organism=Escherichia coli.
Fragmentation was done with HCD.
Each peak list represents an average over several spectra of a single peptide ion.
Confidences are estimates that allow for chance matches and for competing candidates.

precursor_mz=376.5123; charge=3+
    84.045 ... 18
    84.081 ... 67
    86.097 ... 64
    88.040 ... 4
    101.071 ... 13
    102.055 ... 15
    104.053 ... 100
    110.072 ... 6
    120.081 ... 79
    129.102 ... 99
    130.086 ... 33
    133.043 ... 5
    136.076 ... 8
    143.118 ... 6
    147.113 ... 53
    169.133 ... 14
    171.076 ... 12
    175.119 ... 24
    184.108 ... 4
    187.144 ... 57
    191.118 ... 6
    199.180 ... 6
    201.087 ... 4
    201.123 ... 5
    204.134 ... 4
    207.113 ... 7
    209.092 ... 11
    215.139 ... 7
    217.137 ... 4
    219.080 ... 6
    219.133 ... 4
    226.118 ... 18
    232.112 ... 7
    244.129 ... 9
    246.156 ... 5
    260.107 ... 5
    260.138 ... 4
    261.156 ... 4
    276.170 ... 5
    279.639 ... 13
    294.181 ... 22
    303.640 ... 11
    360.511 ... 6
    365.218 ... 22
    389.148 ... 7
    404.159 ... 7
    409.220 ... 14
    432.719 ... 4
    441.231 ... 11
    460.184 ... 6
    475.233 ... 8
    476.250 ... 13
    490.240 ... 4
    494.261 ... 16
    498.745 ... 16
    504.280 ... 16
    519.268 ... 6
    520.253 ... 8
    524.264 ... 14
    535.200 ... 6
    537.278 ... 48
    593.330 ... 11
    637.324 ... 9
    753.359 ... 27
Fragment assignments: 147.113: y1 +K | 294.181: y2 +F | 365.218: y3 +A | 494.261: y4 +E | 593.330: y5 +V | 753.359: y6 +C(cam) | 441.231: y7++ +K | 498.745: y8++ +D | 535.200: b4 | 129.102: y1-H2O | 130.086: y1-NH3 | 276.170: y2-H2O | 476.250: y4-H2O | 432.719: y7-NH3++ | 219.080: a2 | 389.148: internal C(cam)VE | 404.159: internal DKC(cam) | 460.184: internal C(cam)VEA | 84.045: immonium E-H2O | 84.081: immonium K-NH3 | 88.040: immonium D | 102.055: immonium E | 104.053: immonium M | 120.081: immonium F | 133.043: immonium C(cam)
First choice: MDKC(cam)VEAFK, very high
Modifications: carbamidomethylation on C4 | Theoretical neutral mass: 1126.5151 Da | Bond coverage: 8 of 8 | Protein match: Ribosome-recycling factor (frr, P0A805) | Protein positions: 13-21 | Residues whose order the peaks leave open: none